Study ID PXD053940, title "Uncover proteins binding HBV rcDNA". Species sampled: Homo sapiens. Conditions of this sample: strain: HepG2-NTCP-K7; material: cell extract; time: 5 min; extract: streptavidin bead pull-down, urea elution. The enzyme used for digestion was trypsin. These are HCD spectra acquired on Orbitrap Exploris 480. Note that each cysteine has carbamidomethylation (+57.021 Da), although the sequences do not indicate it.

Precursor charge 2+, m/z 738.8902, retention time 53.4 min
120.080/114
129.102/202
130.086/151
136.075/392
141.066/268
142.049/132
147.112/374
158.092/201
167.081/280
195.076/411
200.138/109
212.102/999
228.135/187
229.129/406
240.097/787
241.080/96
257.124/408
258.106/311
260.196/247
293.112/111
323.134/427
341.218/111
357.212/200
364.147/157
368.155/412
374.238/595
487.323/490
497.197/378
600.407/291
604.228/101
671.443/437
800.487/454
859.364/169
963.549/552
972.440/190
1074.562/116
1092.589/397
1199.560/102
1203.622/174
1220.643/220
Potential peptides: not identified